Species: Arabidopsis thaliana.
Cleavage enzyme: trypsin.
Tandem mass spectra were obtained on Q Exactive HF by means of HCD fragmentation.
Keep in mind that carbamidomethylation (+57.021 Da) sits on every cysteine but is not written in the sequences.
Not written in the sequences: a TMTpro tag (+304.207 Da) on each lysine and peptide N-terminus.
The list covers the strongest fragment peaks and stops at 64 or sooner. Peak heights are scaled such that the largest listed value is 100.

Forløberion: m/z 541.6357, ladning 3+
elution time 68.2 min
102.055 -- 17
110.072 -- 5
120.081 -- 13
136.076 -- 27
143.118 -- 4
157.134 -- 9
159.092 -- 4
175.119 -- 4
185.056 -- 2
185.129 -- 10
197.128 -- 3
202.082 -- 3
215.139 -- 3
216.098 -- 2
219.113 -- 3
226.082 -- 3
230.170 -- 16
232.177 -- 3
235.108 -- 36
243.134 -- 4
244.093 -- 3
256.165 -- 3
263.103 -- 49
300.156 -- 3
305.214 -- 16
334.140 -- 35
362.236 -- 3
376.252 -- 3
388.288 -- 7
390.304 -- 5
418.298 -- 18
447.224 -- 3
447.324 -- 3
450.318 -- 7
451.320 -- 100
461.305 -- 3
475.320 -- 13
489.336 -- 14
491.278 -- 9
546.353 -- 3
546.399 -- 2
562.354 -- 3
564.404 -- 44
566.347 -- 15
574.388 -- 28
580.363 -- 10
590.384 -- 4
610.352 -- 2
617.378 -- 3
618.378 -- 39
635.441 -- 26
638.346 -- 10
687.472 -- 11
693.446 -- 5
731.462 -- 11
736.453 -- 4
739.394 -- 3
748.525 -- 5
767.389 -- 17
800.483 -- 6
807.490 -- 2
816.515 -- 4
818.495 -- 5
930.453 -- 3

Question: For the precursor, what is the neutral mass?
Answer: 1621.885 Da, found by subtracting 1.00728 from the m/z and multiplying the difference by 3.

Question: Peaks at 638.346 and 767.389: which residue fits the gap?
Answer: Difference 129.043, in line with glutamate (E) (residue mass 129.043).

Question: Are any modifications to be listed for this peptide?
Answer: No modification to report.

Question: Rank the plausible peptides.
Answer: {"ADFEYLEK": "confident, 99%"}

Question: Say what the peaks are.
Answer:
y(1) +K 451.320
y(2) +E 580.363
y(3) +L 693.446
b(1) +A 376.252
b(2) +D 491.278
b(3) +F 638.346
b(4) +E 767.389
b(5) +Y 930.453
y(2)-H2O 562.354
a(3) 610.352
a(4) 739.394
immonium E 102.055
immonium F 120.081
immonium Y 136.076
intact tag 305.214